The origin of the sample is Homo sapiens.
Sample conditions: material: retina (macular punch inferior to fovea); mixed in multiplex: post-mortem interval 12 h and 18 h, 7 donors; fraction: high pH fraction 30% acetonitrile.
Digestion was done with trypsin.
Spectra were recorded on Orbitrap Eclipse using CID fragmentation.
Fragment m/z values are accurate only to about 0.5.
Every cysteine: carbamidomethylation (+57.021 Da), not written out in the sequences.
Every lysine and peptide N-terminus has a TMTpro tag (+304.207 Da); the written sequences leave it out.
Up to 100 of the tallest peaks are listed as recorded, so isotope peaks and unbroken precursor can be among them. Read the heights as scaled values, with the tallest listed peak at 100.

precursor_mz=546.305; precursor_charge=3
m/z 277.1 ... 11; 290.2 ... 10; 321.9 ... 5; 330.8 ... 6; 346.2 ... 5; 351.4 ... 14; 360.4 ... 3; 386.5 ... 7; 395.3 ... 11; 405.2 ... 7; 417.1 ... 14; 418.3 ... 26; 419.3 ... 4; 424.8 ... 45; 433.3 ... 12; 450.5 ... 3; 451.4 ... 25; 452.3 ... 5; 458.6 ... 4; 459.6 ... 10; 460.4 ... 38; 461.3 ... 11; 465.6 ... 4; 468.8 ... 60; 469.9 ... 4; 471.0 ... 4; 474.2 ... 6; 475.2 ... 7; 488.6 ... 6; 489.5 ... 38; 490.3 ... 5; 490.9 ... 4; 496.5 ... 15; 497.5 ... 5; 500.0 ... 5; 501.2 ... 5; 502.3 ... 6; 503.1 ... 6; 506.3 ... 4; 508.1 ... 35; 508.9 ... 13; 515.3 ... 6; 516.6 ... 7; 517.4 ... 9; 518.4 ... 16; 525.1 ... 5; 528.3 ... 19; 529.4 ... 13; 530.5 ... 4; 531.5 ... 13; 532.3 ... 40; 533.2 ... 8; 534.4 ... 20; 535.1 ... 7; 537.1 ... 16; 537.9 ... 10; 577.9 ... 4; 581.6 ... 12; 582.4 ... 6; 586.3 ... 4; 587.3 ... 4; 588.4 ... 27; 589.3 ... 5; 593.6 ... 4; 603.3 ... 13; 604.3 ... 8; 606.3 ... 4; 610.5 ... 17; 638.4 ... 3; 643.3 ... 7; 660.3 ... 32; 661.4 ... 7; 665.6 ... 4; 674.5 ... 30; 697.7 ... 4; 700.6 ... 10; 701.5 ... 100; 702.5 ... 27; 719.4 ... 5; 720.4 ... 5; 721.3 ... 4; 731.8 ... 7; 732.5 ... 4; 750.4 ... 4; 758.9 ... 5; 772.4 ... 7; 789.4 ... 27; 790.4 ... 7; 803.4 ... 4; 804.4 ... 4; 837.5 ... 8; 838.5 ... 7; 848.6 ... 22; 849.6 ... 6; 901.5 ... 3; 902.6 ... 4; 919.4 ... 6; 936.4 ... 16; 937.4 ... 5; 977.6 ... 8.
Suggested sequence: LLGIFEQNQDR (very high, 99%)
Mods: only the fixed ones | Chemical formula: C66[13C]7H118N18[15N]2O22 | Monoisotopic mass: 1635.8905 Da | Intensity explained: 49% | Cleavages seen: 7 of 10
Peak annotations:
  290.2 y2
  395.3 y6++
  418.3 b1 or y3
  424.8 b5++
  468.8 y7++
  489.5 b6++
  531.5 b2
  532.3 y4
  533.2 y4 13C
  588.4 b3
  589.3 b3 13C
  610.5 b8++ or y10++
  660.3 y5
  661.4 y5 13C
  674.5 b9++
  701.5 b4
  702.5 b4 13C
  789.4 y6
  790.4 y6 13C
  848.6 b5
  849.6 b5 13C
  936.4 y7
  937.4 y7 13C
  977.6 b6